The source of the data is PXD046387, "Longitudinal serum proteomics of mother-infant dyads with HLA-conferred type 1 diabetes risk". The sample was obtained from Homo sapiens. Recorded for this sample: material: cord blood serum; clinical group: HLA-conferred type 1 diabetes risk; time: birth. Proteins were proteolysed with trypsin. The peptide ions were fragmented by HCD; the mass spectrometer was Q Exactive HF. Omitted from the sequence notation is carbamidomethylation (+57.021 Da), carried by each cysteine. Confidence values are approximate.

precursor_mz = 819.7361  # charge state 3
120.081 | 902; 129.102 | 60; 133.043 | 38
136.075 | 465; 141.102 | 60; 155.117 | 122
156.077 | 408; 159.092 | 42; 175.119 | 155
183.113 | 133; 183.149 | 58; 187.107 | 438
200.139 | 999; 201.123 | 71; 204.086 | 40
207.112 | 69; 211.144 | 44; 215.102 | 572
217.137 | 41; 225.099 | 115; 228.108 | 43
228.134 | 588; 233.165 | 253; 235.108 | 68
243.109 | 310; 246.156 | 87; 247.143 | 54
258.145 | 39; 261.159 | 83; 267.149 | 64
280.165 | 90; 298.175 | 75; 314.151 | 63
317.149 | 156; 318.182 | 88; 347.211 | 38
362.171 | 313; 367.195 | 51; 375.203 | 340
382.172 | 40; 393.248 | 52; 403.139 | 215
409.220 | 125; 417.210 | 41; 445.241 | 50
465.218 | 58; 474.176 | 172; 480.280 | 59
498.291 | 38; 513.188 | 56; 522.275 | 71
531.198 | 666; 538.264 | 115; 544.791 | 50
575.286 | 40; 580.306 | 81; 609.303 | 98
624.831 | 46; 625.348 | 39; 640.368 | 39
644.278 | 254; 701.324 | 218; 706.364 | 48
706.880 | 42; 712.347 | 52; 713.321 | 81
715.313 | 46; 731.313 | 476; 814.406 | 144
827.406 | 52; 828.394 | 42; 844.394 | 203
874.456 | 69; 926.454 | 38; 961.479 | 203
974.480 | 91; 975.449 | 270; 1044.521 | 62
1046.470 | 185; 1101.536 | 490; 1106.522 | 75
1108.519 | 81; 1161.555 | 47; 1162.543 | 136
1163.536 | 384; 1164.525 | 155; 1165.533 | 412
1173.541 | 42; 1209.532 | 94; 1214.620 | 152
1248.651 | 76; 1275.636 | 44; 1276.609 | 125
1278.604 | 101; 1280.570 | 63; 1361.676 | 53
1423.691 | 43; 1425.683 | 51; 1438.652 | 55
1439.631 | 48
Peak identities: a2 (200.14) | imm. F (120.08) | y5 (531.20) | b2 (228.13) | y7 (731.31) | imm. Y (136.08) | y1 (156.08) | b3 (375.20) | y2 (243.11) | y9 (975.45) | y6 (644.28) | int(IF-CO) (233.17) | y3 (403.14) | y8 (844.39) | y10 (1046.47) | y4 (474.18) | int(LS-H2O) (183.11) | y2-H2O (225.10) | b5 (609.30) | y11 (1209.53) | int(SPL-H2O) (280.17) | int(IF) (261.16) | b12 (1248.65) | y21-H2O++ (1106.52) | int(SPL) (298.18) | int(LS) (201.12) | b4 (522.28) | int(FS-CO) (207.11) | int(FS) (235.11) | y12 (1280.57) | int(PL-CO) (183.15) | y5-H2O (513.19) | y14 (1438.65) | int(FSPL) (445.24) | b6 (706.36) | int(PL) (211.14) | int(SLG) (258.15) | imm. C(cam) (133.04) | a3 (347.21) | int(PLSIS) (498.29)
Top candidate: NIFFSPLSISAAYAMLSLGACSH
Confidence: 99%
Also possible: none found
Formula: C111H169N27O32S2
Calculated monoisotopic mass: 2456.1868 Da
Mass error: -0.1 ppm
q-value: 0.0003
Observed mass: 2456.186 Da
Cleavage: one end was not made by the enzyme
Order not fixed by the main ion series: N1-I2, L7-I9, S10-A11